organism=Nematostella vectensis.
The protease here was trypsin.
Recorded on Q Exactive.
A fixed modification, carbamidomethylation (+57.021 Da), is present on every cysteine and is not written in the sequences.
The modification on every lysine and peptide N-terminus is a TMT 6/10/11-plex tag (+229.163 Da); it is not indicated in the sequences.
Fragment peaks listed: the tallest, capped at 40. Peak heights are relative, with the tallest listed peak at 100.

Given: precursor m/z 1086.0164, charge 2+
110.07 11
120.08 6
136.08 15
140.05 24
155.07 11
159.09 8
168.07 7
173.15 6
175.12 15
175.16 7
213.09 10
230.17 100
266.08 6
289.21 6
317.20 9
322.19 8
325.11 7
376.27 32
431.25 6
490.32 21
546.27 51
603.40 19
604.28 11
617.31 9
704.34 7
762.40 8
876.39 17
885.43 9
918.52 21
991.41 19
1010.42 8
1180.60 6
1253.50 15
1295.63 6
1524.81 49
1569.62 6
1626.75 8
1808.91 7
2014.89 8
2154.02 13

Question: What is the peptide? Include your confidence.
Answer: SNDASGDDFDWELNK
Confidence: 99%
Competing matches: none in contention

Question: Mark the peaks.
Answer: 376.27 = y1, 490.32 = y2, 603.40 = y3, 918.52 = y5, 1180.60 = y7, 1295.63 = y8, 317.20 = b1, 431.25 = b2, 546.27 = b3, 617.31 = b4, 704.34 = b5, 876.39 = b7, 991.41 = b8, 1253.50 = b10, 289.21 = a1, 120.08 = Imm-F, 159.09 = Imm-W, 230.17 = cleaved tag

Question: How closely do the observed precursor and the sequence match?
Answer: A theoretical m/z of 1086.0183 puts the error at -1.7 ppm.